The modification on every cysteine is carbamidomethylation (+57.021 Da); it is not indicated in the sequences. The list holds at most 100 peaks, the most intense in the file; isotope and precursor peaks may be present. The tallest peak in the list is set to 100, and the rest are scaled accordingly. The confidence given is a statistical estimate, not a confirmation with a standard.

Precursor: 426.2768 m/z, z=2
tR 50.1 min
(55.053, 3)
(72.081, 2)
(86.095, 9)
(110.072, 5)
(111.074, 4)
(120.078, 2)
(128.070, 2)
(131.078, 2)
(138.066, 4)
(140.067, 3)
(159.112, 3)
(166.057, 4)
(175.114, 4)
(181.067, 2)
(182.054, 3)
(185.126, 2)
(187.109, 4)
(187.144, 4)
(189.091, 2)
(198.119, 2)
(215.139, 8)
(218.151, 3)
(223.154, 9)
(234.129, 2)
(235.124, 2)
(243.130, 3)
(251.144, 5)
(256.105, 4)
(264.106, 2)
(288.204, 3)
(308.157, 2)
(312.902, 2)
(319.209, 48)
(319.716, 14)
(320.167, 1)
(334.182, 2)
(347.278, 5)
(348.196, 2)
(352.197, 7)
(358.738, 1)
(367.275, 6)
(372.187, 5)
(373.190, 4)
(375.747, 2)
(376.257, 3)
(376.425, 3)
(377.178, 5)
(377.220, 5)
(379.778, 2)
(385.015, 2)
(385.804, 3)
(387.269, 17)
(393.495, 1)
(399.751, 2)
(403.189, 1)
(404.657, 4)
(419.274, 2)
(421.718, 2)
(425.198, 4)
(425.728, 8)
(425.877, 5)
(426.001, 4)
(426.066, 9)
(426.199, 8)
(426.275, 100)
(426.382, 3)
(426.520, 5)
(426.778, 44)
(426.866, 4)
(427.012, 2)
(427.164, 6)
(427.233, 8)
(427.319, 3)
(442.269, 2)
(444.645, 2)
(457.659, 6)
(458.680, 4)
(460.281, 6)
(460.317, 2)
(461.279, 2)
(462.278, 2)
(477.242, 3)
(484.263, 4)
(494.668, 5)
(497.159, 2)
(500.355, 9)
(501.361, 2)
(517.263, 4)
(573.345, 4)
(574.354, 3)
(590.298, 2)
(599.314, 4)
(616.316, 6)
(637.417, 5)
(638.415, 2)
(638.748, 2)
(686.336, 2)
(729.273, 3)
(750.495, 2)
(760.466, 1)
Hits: {"TLHILVR": 0.90}
Modifications: none
Formula: C39H70N12O9
Theoretical neutral mass: 850.5389 Da
Matched intensity: 47%
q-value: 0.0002
From protein: Pentacotripeptide-repeat region of PRORP domain-containing protein (L484_022712, W9T0E2)
Position in protein: 119-125
Residues whose order the peaks leave open: L5-R7
Assignments: 72.081 Imm-V, 86.095 Imm-L/I, 110.072 Imm-H, 187.144 a2, 215.139 b2, 319.209 y5^2+, 334.182 b3-18, 352.197 b3, 375.747 y6^2+, 387.269 y3, 426.275 prec^2+, 426.778 prec^2+ iso1, 500.355 y4, 501.361 y4 iso1, 637.417 y5, 638.415 y5 iso1, 750.495 y6

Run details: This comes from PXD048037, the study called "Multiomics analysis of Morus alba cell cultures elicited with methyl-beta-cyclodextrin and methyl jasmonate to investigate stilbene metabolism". The sample derives from Morus alba. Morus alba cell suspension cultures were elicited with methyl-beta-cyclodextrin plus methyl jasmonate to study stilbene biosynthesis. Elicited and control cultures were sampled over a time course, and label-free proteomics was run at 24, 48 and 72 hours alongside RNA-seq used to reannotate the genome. The protease here was trypsin. Data were collected with CID fragmentation on 6550 iFunnel Q-TOF LC/MS.